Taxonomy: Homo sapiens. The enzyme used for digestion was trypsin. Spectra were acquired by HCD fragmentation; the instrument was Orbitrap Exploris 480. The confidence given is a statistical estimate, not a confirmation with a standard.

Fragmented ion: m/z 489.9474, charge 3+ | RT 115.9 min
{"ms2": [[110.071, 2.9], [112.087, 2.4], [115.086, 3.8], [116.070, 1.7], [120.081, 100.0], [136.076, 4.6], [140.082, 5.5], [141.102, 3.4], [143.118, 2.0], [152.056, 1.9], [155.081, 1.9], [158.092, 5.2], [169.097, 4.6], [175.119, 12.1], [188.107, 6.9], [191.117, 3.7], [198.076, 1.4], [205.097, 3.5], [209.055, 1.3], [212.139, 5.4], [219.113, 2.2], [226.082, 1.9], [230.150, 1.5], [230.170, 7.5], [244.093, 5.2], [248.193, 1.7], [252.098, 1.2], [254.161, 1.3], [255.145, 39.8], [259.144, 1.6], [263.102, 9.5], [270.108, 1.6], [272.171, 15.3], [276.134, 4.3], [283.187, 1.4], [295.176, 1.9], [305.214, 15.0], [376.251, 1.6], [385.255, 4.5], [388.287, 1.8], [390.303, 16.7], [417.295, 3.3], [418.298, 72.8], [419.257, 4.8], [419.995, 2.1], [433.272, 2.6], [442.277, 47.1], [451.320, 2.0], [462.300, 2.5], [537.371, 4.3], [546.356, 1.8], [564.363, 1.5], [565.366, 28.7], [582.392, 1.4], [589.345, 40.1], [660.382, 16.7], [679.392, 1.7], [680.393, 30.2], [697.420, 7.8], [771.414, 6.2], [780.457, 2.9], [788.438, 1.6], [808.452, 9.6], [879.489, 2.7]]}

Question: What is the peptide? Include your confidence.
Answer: (tmtpro)-LFDQAFGLPR
Posterior probability: 99%

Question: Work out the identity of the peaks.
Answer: 112.09: imm R-NH3 | 120.08: imm F | 158.09: y1-NH3 | 175.12: y1 | 191.12: internal-AF-CO | 205.10: internal-FG | 219.11: internal-AF | 244.09: internal-DQ | 254.16: y2-H2O | 255.15: y2-NH3 | 263.10: internal-FD | 272.17: y2 | 276.13: internal-AFG | 295.18: y5(2+) | 305.21: intact tag | 385.26: y3 | 390.30: a1 | 418.30: b1 | 442.28: y4 | 537.37: a2 | 565.37: b2 | 589.35: y5 | 660.38: y6 | 680.39: b3 | 771.41: y7-NH3 | 780.46: a4 | 788.44: y7 | 808.45: b4 | 879.49: b5

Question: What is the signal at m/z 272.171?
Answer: m/z 272.171: y2, the last 2 residues (PR), charge 1+.

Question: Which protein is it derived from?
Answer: Heat shock protein beta-1 (HSPB1, P04792), residues 28 to 37.